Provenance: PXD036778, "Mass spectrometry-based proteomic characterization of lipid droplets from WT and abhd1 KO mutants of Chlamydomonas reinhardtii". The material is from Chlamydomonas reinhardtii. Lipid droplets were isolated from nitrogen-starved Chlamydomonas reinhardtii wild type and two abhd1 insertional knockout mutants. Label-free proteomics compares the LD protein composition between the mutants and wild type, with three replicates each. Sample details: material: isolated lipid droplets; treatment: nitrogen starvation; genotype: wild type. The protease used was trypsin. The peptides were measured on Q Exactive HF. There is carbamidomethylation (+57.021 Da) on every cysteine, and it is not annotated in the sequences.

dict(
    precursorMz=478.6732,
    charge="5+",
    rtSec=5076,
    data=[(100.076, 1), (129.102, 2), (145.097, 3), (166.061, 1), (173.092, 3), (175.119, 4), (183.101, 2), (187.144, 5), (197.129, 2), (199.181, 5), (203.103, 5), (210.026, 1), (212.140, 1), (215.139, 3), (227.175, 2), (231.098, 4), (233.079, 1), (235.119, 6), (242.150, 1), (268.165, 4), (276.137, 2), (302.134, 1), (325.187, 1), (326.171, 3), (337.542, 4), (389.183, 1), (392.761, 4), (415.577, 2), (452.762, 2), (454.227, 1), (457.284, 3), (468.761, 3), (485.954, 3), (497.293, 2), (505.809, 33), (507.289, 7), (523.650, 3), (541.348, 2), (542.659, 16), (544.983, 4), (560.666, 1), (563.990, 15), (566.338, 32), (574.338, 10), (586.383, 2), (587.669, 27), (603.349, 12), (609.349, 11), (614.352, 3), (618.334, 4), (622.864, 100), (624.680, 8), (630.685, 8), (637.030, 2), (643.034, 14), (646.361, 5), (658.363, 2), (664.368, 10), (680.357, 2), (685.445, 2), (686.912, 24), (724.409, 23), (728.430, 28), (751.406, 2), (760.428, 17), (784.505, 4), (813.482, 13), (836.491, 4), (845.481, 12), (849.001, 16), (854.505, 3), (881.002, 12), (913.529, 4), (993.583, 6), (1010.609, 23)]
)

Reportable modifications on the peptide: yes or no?
Yes. Modification(s): oxidation on M10.

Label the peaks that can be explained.
a2 145.097, b2 173.092, y1 175.119, int(TL-CO) 187.144, int(TL-H2O) 197.129, int(LL-CO) 199.181, int(TE-CO) 203.103, int(TL) 215.139, int(LL) 227.175, int(TE) 231.098, int(PH) 235.119, int(AGL) 242.150, b3-H2O 268.165, int(M[Oxidation]K) 276.137, int(TEA) 302.134, int(PEV) 326.171, y9^3 337.542, int(AGLM[Oxidation]) 389.183, y7^2 392.761, y11^3 415.577, y8^2 457.284, y9-NH3^2 497.293, y9^2 505.809, y13^3 507.289, y14^3 544.983, y15^3 563.990, y10^2 574.338, y5 586.383, y16^3 587.669, y11-NH3^2 614.352, y11^2 622.864, y17^3 630.685, y18^3 664.368, y6 685.445, y12^2 686.912, y13-CH4SO^2 728.430, y13^2 760.428, y15-CH4SO^2 813.482, y15^2 845.481, y16-CH4SO^2 849.001, y16^2 881.002, y9-NH3 993.583, y9 1010.609

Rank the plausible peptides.
1. ATLLTEAGLM[Oxidation]KPHPEVVAALRR (99%)